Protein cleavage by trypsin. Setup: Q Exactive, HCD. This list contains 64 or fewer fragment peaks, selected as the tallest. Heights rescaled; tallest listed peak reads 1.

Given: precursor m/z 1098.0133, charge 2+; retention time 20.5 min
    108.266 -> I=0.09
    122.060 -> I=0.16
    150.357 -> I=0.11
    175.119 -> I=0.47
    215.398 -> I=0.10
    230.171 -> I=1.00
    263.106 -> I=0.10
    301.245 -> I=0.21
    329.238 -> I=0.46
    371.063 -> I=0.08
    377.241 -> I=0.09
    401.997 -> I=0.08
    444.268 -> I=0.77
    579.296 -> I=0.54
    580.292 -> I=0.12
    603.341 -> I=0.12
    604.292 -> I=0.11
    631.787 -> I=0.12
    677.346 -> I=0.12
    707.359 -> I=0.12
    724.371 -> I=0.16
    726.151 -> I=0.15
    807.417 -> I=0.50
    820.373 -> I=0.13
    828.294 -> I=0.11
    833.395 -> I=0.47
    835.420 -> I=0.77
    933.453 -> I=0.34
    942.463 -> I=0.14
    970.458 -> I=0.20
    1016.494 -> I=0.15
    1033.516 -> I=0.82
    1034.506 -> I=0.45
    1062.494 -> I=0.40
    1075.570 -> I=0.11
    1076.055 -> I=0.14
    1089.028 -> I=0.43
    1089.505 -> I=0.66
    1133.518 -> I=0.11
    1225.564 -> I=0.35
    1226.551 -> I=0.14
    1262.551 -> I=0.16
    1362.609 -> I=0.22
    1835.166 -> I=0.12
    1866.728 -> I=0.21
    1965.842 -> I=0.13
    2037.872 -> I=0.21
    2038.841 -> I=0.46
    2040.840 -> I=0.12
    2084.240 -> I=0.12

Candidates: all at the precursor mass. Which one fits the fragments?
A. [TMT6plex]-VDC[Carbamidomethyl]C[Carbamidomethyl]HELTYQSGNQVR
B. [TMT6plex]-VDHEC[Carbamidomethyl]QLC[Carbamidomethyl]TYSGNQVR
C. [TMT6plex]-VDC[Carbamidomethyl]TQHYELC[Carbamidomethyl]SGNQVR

Answer: C
Looking at matched b and y ions, we get 4 for A, 3 for B and 14 for C.

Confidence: confident
Peaks accounted for: 175.119 y(1)+ +R, 820.373 y(7)+, 933.453 y(8)+ +L, 1062.494 y(9)+ +E, 1225.564 y(10)+ +Y, 1362.609 y(11)+ +H, 329.238 b(1)+ +[TMT6plex]-V, 444.268 b(2)+ +D, 604.292 b(3)+ +C[Carbamidomethyl], 833.395 b(5)+ +TQ, 970.458 b(6)+ +H, 1133.518 b(7)+ +Y, 1262.551 b(8)+ +E, 631.787 b(8)++, 301.245 a(1)+, 942.463 a(6)+, 1089.505 parent-NH3++, 230.171 intact tag